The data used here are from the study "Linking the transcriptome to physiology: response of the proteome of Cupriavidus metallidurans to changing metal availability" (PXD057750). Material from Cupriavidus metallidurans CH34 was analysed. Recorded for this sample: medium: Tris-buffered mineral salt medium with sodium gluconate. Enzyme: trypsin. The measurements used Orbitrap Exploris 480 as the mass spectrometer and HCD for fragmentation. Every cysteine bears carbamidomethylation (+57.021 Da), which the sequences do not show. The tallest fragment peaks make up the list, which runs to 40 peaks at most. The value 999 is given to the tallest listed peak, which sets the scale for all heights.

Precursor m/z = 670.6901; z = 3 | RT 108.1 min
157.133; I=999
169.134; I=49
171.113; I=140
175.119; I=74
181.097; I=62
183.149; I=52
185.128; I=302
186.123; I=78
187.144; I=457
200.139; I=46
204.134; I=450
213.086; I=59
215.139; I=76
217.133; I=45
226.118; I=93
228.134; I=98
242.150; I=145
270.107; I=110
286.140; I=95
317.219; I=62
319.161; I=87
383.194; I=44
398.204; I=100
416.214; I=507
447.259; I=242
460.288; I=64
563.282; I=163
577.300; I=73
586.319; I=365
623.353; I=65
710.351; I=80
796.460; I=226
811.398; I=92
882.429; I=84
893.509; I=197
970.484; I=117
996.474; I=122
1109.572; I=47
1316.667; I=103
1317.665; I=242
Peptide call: LNKEAEGLDFPPLPGDLGK, probability 90%
Chemical formula: C91H144N22O29 | Precursor mass error: +0.8 ppm | Matched intensity: 34% | Cleavages seen: 7 of 18 | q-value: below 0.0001 | Protein: Probable Fe(2+)-trafficking protein (Rmet_2071, Q1LLM6) | Order not fixed by the main ion series: L1-N2, K3-D9, P12-L13, P14-D16, G18-K19
Matched peaks: y2-H2O 186.123, a2 200.139, y2 204.134, b2 228.134, internal-PGD 270.107, internal-GLD 286.140, y3 317.219, internal-LPGD 383.194, y9 2+ 447.259, internal-PPLPGD 577.300, y6 586.319, y8 796.460, y9 893.509, b9 970.484